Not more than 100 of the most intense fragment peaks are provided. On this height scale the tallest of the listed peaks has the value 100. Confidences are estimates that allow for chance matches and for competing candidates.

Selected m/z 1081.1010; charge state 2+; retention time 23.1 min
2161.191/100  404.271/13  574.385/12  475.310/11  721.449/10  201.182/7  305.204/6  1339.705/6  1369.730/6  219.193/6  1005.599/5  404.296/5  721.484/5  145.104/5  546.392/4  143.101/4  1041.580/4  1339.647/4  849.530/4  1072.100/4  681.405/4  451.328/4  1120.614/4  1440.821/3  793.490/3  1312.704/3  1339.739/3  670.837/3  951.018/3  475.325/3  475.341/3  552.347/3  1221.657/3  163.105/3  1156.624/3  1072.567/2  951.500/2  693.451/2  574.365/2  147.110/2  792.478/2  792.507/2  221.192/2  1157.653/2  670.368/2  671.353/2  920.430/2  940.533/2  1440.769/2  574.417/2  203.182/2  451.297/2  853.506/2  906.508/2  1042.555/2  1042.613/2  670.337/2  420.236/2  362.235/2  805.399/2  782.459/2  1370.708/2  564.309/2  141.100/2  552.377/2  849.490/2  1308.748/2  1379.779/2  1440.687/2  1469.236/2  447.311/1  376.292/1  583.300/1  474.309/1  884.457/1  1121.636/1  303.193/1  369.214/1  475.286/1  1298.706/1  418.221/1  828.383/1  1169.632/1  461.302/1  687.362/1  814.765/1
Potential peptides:
1) (itraq8)-VAVFAGGVDTSATETK(itraq8): 99%
PTMs: an iTRAQ 8-plex tag on the N-terminus and an iTRAQ 8-plex tag on K16
Elemental formula: C81[13C]14H157N23[15N]2O31
Mass error: -0.6 ppm
Share of listed intensity explained: 24%
Bond coverage: 13 of 15
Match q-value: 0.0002
Measured neutral mass: 2160.187 Da
Residues whose order the peaks leave open: V1-A2, G7-V8
Explained peaks: [(574.385, "b3"), (721.449, "b4"), (1369.730, "y11"), (1005.599, "b8"), (546.392, "a3"), (1041.580, "y7"), (849.530, "b6"), (1072.100, "prec-18(2+)"), (681.405, "y3"), (451.328, "y1"), (1120.614, "b9"), (1312.704, "y10"), (475.325, "b2"), (1221.657, "b10"), (1156.624, "y8"), (792.478, "b5"), (940.533, "y6"), (1440.769, "y12"), (853.506, "y5"), (782.459, "y4"), (552.377, "y2"), (1379.779, "b12"), (376.292, "a1")]

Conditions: The sample was obtained from Arachis hypogaea. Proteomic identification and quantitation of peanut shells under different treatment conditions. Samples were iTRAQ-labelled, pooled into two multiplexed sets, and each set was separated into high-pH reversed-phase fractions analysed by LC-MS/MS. Sample conditions: run type: fraction series; material: shell; extract: high-pH reversed-phase peptide fraction; itraq channels: mixed treatment conditions. Digestion: trypsin. The instrument used was TripleTOF 5600.